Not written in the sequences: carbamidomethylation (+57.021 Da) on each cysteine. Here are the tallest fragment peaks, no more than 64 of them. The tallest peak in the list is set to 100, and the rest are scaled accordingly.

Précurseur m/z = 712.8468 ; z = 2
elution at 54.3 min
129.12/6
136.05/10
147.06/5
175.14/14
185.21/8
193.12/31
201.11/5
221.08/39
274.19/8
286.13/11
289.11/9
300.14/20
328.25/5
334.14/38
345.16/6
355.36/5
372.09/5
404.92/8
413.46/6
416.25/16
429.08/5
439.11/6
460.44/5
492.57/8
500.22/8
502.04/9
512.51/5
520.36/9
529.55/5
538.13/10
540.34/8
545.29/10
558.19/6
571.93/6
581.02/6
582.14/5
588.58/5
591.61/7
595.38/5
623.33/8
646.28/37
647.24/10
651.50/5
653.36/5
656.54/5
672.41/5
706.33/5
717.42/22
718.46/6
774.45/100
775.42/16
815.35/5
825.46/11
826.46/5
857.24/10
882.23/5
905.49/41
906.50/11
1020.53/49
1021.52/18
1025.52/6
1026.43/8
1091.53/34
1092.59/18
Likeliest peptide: GYIADMGATEAAVR (99%)
Modified residues: none
Chemical formula: C60H97N17O21S
Theoretical neutral mass: 1423.6766 Da
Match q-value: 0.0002
From protein: Cell division protein FtsA (ftsA, A0ABU5LRW8)
Precursor neutral mass: 1423.679 Da
Residues whose order the peaks leave open: G1-Y2
Fragment annotation:
175.14,y1
274.19,y2
345.16,y3
416.25,y4
545.29,y5
646.28,y6
717.42,y7
774.45,y8
905.49,y9
1020.53,y10
1091.53,y11
221.08,b2
334.14,b3
520.36,b5
328.25,y3-17
193.12,a2
623.33,a6
136.05,imm Y
647.24,y6 13C
718.46,y7 13C
775.42,y8 13C
906.50,y9 13C
1021.52,y10 13C
1092.59,y11 13C

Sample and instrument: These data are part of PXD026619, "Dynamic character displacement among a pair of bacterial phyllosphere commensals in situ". The study covers Rhizobium sp. Leaf68 and Sphingomonas sp. Leaf257. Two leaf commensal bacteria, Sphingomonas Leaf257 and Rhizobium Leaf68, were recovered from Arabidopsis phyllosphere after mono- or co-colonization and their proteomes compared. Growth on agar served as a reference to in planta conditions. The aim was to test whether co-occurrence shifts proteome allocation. Digestion protease: trypsin. Run on Orbitrap Fusion, fragmented with HCD. The fragment scans are low resolution (about ±0.5 m/z).